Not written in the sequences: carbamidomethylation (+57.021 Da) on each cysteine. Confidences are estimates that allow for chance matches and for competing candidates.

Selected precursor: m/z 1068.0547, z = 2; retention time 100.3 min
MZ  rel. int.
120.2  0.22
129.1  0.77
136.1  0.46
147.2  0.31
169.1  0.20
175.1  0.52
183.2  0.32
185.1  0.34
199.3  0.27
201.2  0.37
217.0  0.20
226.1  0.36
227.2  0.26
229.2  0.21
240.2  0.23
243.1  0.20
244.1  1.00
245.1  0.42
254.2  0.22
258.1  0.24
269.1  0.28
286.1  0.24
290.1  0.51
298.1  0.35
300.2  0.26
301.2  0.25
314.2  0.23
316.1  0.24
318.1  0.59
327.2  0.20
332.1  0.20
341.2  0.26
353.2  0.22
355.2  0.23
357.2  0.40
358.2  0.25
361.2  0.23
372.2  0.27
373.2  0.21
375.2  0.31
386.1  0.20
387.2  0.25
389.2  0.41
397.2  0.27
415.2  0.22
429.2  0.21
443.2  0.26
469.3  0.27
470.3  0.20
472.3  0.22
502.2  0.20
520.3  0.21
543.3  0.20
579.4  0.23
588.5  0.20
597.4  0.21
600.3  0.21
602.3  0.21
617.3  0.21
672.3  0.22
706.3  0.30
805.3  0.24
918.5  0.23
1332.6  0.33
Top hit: [+26.0157]-QYAPMSVAQQSLVLFAAER (confidence 0.85)
Calculated mass: 2134.0881 Da; Error: +3.2 ppm; Explained intensity: 33%; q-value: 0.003; Observed mass: 2134.095 Da; Order not fixed by the main ion series: Q1-Y2, P4-M5, S6-V7, A8-S11, L14-A16, A17-E18
Assigned peaks:
| m/z | ion |
|---|---|
| 175.1 | y(1) |
| 375.2 | y(3) |
| 706.3 | y(6) |
| 805.3 | y(7) |
| 918.5 | y(8) |
| 1332.6 | y(12) |
| 318.1 | b(2) |
| 389.2 | b(3) |
| 617.3 | b(5) |
| 286.1 | y(2)-18 |
| 357.2 | y(3)-18 |
| 300.2 | b(2)-18 |
| 372.2 | b(3)-17 |
| 469.3 | b(4)-17 |
| 600.3 | b(5)-17 |
| 290.1 | a(2) |
| 361.2 | a(3) |
| 120.2 | immonium F |
| 136.1 | immonium Y |

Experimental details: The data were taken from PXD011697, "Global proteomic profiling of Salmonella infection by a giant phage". The sample derives from Salmonella phage SPN3US. Sample details: material: cells; medium: M9CA medium with glucose. The protein sample was treated with trypsin for digestion. Measurements were performed with Orbitrap Fusion Lumos as the instrument. MS2 resolution: low (0.5 m/z tolerance).